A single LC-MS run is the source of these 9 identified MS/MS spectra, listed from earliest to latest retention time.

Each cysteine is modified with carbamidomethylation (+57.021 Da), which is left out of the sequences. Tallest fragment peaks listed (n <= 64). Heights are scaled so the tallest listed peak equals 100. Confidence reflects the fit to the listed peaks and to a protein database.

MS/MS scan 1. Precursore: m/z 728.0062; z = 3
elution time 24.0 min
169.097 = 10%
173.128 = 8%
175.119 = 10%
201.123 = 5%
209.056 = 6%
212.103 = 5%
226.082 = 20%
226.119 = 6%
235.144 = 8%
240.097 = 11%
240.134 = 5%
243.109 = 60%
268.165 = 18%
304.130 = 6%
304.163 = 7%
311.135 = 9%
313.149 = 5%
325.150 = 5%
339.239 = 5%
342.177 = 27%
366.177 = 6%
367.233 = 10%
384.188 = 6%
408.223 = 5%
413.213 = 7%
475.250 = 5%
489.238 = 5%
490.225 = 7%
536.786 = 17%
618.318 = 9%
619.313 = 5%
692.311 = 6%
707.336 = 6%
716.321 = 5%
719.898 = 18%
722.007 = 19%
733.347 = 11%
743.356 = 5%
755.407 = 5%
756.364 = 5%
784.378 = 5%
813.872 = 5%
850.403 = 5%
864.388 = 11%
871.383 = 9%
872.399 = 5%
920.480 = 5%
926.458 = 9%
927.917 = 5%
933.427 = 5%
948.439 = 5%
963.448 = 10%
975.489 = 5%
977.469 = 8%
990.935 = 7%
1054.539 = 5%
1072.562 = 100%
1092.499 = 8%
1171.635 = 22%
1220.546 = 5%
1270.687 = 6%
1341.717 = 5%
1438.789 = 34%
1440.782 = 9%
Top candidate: QQALDDKYQDLMDKGEER
Match confidence: 99%
Molecular formula: C90H144N26O35S
Mass error: -1.9 ppm
Intensity explained: 24%
Bond coverage: 15 of 17
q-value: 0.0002
Order taken from the database: G15-E16
Explained peaks: 175.119 [y1]; 240.097 [b2-NH3]; 304.163 [y2]; 311.135 [b3-NH3]; 489.238 [y8 2+]; 490.225 [y4]; 618.318 [y5]; 692.311 [y11 2+]; 716.321 [y6-NH3]; 722.007 [prec-H2O 3+]; 733.347 [y6]; 756.364 [y12 2+]; 813.872 [y13 2+]; 864.388 [y7]; 871.383 [y14 2+]; 927.917 [y15 2+]; 963.448 [y16 2+]; 977.469 [y8]; 1092.499 [y9]; 1220.546 [y10]

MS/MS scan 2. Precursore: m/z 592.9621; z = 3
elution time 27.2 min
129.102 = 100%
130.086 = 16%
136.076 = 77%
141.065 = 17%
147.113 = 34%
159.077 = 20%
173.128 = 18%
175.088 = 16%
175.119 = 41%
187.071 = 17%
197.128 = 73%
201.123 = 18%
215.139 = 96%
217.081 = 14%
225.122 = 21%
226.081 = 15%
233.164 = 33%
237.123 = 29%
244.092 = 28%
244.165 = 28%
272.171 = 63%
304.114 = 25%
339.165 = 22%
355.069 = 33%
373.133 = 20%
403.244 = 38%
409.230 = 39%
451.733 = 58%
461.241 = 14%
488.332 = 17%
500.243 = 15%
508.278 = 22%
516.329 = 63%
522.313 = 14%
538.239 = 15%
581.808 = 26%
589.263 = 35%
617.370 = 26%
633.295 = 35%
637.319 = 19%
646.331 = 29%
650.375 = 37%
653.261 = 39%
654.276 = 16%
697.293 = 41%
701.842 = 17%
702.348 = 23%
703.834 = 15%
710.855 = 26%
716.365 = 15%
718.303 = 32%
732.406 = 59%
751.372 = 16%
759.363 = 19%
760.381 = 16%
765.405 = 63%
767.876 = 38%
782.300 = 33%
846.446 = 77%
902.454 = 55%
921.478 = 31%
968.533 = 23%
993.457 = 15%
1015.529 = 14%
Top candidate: ELNEEFLHDQLHPR
Match confidence: 99%
Molecular formula: C78H117N23O25
Mass error: +3.0 ppm
Intensity explained: 37%
Bond coverage: 12 of 13
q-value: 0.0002
Order taken from the database: E1-L2
Explained peaks: 175.119 [y1]; 215.139 [a2]; 225.122 [b2-H2O]; 272.171 [y2]; 339.165 [b3-H2O]; 373.133 [internal NEE]; 409.230 [y3]; 451.733 [y7 2+]; 508.278 [y8 2+]; 522.313 [y4]; 581.808 [y9 2+]; 637.319 [y10-H2O 2+]; 646.331 [y10 2+]; 650.375 [y5]; 701.842 [y11-H2O 2+]; 702.348 [y11-NH3 2+]; 710.855 [y11 2+]; 759.363 [y12-NH3 2+]; 765.405 [y6]; 767.876 [y12 2+]; 902.454 [y7]; 1015.529 [y8]

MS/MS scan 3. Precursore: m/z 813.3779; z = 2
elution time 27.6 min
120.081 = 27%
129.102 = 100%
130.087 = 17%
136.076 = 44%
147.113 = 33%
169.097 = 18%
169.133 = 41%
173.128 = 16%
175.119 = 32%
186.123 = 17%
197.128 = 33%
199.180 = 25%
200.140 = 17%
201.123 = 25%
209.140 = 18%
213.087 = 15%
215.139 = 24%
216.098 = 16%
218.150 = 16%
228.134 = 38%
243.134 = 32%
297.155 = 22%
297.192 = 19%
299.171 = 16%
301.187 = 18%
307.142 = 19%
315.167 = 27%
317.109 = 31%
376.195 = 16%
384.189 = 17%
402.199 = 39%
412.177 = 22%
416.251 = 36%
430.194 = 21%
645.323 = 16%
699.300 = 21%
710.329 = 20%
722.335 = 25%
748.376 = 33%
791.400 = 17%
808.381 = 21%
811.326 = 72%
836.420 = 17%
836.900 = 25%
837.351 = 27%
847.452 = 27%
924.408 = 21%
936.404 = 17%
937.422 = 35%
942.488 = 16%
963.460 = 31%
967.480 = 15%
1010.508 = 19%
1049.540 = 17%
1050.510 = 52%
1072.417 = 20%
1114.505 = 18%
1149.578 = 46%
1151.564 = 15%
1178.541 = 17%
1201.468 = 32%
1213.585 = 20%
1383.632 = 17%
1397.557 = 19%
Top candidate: LEDSGNYVCIVSNR
Match confidence: 90%
Molecular formula: C67H108N20O25S
Mass error: -6.3 ppm
Intensity explained: 15%
Bond coverage: 6 of 13
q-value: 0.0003
Order taken from the database: L1-E2, D3-N6, C9-V11, S12-N13
Explained peaks: 136.076 [immonium Y]; 175.119 [y1]; 215.139 [a2]; 243.134 [b2]; 376.195 [y3]; 748.376 [y6]; 847.452 [y7]; 1010.508 [y8]; 1383.632 [y12]

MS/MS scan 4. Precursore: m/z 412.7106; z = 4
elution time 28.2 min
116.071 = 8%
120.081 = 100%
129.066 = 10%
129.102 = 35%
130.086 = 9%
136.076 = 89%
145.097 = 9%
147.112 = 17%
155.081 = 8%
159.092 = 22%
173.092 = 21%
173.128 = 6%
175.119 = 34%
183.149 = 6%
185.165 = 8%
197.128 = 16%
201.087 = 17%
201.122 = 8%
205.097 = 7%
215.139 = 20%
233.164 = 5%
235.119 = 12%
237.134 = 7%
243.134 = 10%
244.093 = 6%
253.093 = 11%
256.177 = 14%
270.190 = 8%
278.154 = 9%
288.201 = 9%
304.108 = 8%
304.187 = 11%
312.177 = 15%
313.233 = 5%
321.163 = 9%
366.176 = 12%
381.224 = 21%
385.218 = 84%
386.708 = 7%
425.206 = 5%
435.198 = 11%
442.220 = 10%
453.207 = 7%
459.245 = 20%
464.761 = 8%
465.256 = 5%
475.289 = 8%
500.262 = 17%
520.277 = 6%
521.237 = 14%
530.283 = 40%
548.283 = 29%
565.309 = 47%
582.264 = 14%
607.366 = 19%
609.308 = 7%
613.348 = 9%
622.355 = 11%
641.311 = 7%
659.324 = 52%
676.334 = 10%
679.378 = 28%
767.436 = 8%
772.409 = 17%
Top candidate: RLDYQAEIEAFHR
Match confidence: 99%
Molecular formula: C73H110N22O22
Mass error: -1.9 ppm
Intensity explained: 53%
Bond coverage: 10 of 12
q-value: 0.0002
Order taken from the database: R1-L2, A6-E7
Explained peaks: 120.081 [immonium F]; 136.076 [immonium Y]; 173.092 [internal AE-CO]; 175.119 [y1]; 201.087 [internal AE]; 215.139 [internal EI-CO]; 243.134 [internal EI]; 270.190 [b2]; 312.177 [y2]; 321.163 [y5-H2O 2+]; 385.218 [b3]; 386.708 [y6 2+]; 442.220 [y3-NH3]; 459.245 [y3]; 530.283 [y4]; 548.283 [b4]; 641.311 [y5-H2O]; 659.324 [y5]; 676.334 [b5]; 772.409 [y6]
Apparently also in the isolation window: RVPM[Oxidation]IVTASSLVPHK, charge 4, m/z 413.49; its peaks: 147.112 [y1]; 256.177 [b2]; 381.224 [y3]; 500.262 [b4]; 613.348 [b5]; 767.436 [y7]

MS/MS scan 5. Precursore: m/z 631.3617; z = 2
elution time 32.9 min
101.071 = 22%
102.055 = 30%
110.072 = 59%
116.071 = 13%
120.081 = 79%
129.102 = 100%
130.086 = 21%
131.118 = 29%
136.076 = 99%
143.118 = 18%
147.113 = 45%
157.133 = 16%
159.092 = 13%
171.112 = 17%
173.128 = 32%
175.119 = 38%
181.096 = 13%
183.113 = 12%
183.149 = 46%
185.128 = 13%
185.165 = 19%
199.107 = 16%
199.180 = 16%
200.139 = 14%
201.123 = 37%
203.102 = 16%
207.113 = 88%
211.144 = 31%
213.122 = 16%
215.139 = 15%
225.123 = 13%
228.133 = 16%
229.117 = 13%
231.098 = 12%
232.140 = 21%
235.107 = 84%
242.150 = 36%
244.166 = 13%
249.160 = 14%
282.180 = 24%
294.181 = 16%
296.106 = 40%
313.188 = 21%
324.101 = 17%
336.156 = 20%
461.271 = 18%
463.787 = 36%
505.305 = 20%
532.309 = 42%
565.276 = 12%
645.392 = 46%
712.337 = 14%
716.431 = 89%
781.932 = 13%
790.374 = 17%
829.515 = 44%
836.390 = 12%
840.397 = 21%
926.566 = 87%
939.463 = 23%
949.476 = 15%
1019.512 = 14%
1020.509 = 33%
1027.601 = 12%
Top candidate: AYTPLAIASAGVK
Match confidence: 99%
Molecular formula: C58H96N14O17
Mass error: +0.8 ppm
Intensity explained: 46%
Bond coverage: 8 of 12
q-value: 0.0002
Order taken from the database: A1-Y2, S9-V12
Explained peaks: 129.102 [y1-H2O]; 130.086 [y1-NH3]; 136.076 [immonium Y]; 147.113 [y1]; 207.113 [a2]; 228.133 [internal AGV]; 235.107 [b2]; 282.180 [internal PLA]; 336.156 [b3]; 461.271 [y5]; 463.787 [y10 2+]; 505.305 [y11-H2O 2+]; 532.309 [y6]; 645.392 [y7]; 716.431 [y8]; 829.515 [y9]; 926.566 [y10]

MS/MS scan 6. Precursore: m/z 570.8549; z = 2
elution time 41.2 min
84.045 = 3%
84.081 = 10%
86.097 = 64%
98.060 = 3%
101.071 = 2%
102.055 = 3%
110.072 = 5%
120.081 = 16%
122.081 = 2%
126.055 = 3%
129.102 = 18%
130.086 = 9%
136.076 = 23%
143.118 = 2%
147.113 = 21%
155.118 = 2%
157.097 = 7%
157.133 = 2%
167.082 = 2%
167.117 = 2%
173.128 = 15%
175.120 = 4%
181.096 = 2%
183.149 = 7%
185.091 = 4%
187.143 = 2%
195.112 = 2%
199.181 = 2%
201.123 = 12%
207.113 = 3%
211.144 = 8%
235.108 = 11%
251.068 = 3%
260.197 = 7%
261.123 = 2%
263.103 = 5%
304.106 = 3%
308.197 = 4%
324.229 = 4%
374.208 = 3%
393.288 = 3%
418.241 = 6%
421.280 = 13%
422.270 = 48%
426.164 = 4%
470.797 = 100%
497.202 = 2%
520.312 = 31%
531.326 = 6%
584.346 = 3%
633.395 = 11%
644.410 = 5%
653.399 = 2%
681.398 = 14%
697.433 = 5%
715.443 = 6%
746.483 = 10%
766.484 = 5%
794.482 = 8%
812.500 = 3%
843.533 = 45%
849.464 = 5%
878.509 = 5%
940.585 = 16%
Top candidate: LSPPLLPYLK
Match confidence: 99%
Molecular formula: C57H93N11O13
Mass error: -0.2 ppm
Intensity explained: 79%
Bond coverage: 7 of 9
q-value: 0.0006
Order taken from the database: L1-S2, P7-Y8
Explained peaks: 84.081 [immonium K-NH3]; 86.097 [immonium L/I]; 129.102 [y1-H2O]; 130.086 [y1-NH3]; 136.076 [immonium Y]; 147.113 [y1]; 157.097 [internal SP-CO]; 167.082 [internal SP-H2O]; 167.117 [internal PP-CO]; 173.128 [a2]; 183.149 [internal PL-CO]; 185.091 [internal SP]; 195.112 [internal PP]; 201.123 [b2]; 211.144 [internal PL]; 260.197 [y2]; 261.123 [internal PY]; 308.197 [internal PPL]; 324.229 [internal PLL]; 374.208 [internal LPY]; 421.280 [internal PPLL]; 422.270 [y7 2+]; 470.797 [y8 2+]; 520.312 [y4]; 584.346 [internal PLLPY]; 633.395 [y5]; 681.398 [internal PPLLPY]; 697.433 [internal PLLPYL]; 746.483 [y6]; 843.533 [y7]; 940.585 [y8]

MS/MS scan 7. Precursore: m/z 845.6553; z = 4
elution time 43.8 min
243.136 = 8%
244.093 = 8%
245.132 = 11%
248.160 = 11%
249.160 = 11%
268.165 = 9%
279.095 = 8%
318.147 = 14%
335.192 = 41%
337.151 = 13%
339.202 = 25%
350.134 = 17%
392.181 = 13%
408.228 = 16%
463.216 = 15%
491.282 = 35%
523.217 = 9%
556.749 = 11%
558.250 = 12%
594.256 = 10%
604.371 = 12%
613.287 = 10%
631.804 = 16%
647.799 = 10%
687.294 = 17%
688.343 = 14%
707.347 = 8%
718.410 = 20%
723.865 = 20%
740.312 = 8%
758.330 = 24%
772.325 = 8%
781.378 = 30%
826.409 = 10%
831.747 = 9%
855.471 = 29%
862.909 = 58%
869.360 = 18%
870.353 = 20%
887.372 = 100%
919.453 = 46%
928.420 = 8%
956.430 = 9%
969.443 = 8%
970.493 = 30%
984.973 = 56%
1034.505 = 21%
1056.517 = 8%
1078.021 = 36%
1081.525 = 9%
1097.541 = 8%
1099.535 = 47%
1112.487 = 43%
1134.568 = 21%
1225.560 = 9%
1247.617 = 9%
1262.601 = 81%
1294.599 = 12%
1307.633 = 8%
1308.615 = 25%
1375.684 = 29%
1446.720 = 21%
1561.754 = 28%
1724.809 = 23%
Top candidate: GKNEEEAEPQLSVMLYDALYEDHNIGVSTK
Match confidence: 99%
Molecular formula: C146H227N37O53S
Mass error: -0.1 ppm
Intensity explained: 86%
Bond coverage: 22 of 29
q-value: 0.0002
Order taken from the database: G1-E5, P9-Q10, G26-V27, T29-K30
Explained peaks: 244.093 [internal NE]; 245.132 [internal ML]; 248.160 [y2]; 279.095 [internal YD]; 318.147 [internal SVM]; 335.192 [y3]; 339.202 [internal PQL]; 350.134 [internal YDA]; 392.181 [internal LYD]; 463.216 [internal LYDA]; 491.282 [y5]; 523.217 [internal MLYD]; 556.749 [b10 2+]; 558.250 [b5]; 604.371 [y6]; 613.287 [b11 2+]; 631.804 [y11 2+]; 647.799 [b12-H2O 2+]; 687.294 [b6]; 688.343 [y12 2+]; 718.410 [y7]; 723.865 [y13 2+]; 758.330 [b7]; 781.378 [y14 2+]; 831.747 [y22 3+]; 855.471 [y8]; 862.909 [y15 2+]; 869.360 [b8-H2O]; 870.353 [b8-NH3]; 887.372 [b8]; 919.453 [y16 2+]; 970.493 [y9]; 984.973 [y17 2+]; 1034.505 [y18 2+]; 1078.021 [y19 2+]; 1081.525 [y10-H2O]; 1099.535 [y10]; 1112.487 [b10]; 1134.568 [y20 2+]; 1225.560 [b11]; 1262.601 [y11]; 1294.599 [b12-H2O]; 1375.684 [y12]; 1446.720 [y13]; 1561.754 [y14]; 1724.809 [y15]

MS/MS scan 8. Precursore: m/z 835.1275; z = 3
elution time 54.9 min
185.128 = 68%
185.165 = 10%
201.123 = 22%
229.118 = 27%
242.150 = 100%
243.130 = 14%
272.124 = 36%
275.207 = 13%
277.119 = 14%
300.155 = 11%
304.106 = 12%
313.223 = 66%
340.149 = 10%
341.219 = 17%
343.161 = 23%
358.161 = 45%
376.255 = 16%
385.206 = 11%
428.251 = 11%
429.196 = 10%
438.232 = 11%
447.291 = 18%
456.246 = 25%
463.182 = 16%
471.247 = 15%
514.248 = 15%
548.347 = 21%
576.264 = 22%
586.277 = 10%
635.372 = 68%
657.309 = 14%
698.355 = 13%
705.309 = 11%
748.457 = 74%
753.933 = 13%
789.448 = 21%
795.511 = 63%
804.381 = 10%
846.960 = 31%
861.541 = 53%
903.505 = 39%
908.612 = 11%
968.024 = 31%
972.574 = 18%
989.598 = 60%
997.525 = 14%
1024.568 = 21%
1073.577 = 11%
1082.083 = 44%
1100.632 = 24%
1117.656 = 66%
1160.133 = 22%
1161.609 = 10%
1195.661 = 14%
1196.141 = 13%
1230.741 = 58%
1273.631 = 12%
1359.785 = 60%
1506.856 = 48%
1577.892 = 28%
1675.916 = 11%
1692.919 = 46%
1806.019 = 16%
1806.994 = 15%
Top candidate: LAGVDLEIDAFELQQILSTATKK
Match confidence: 99%
Molecular formula: C112H187N27O37
Mass error: +1.0 ppm
Intensity explained: 83%
Bond coverage: 19 of 22
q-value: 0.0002
Order taken from the database: L1-A2, S18-T19
Explained peaks: 185.128 [b2]; 201.123 [internal LS]; 229.118 [internal DL]; 242.150 [b3]; 272.124 [internal GVD]; 275.207 [y2]; 277.119 [internal FE]; 300.155 [internal IDA]; 313.223 [a4]; 340.149 [internal DLE-H2O]; 341.219 [b4]; 343.161 [internal AGVD]; 358.161 [internal DLE]; 376.255 [y3]; 385.206 [internal GVDL]; 428.251 [a5]; 429.196 [internal EIDA]; 438.232 [b5-H2O]; 447.291 [y4]; 456.246 [b5]; 463.182 [internal DAFE]; 471.247 [internal DLEI]; 635.372 [y6]; 748.457 [y7]; 753.933 [y13 2+]; 789.448 [y14 2+]; 846.960 [y15 2+]; 861.541 [y8]; 903.505 [y16 2+]; 968.024 [y17 2+]; 972.574 [y9-NH3]; 989.598 [y9]; 997.525 [b10]; 1024.568 [y18 2+]; 1073.577 [y19-NH3 2+]; 1082.083 [y19 2+]; 1100.632 [y10-NH3]; 1117.656 [y10]; 1160.133 [y21 2+]; 1230.741 [y11]; 1273.631 [b12]; 1359.785 [y12]; 1506.856 [y13]; 1577.892 [y14]; 1692.919 [y15]

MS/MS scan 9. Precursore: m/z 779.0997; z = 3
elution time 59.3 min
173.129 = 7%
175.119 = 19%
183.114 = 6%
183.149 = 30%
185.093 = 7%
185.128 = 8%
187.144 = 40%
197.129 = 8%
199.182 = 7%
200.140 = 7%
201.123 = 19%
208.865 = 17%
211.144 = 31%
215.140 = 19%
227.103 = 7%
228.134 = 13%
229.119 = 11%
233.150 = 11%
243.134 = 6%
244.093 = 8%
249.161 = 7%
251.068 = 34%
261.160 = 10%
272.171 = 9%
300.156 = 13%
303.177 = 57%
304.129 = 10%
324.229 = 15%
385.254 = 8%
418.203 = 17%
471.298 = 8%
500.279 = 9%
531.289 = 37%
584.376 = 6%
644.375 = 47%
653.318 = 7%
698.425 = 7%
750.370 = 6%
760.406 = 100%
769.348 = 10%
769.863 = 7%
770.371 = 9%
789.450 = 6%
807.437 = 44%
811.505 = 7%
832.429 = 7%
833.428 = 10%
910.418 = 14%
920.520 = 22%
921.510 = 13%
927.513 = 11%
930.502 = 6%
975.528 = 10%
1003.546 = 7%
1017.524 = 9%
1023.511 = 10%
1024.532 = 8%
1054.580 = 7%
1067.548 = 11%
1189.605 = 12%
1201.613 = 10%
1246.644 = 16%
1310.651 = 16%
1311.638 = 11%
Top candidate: TLPILFLNLGGEM[Oxidation]LYILDQR
Match confidence: 90%
Molecular formula: C108H175N25O30S
Mass error: +4.9 ppm
Intensity explained: 42%
Bond coverage: 10 of 19
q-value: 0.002
Order taken from the database: T1-L2, P3-L9, G10-E12
Explained peaks: 175.119 [y1]; 187.144 [a2]; 197.129 [b2-H2O]; 215.140 [b2]; 228.134 [internal LGG]; 244.093 [internal GGE]; 303.177 [y2]; 324.229 [internal LPI]; 418.203 [y3]; 471.298 [internal PILF]; 531.289 [y4]; 644.375 [y5]; 698.425 [internal PILFLN]; 807.437 [y6]; 920.520 [y7]; 1003.546 [y17-H2O 2+]; 1067.548 [y8]; 1246.644 [y11-CH4SO]; 1310.651 [y11]

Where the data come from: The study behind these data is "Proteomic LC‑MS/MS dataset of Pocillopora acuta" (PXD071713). The sample originates from Pocillopora acuta. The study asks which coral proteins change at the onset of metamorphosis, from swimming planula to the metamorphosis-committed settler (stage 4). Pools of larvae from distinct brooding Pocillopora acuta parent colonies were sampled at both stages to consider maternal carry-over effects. Sample conditions: material: whole larvae (pool of 10); time: stage 4 settler. Peptides were generated by digestion with trypsin. Acquisition: HCD on Q Exactive HF.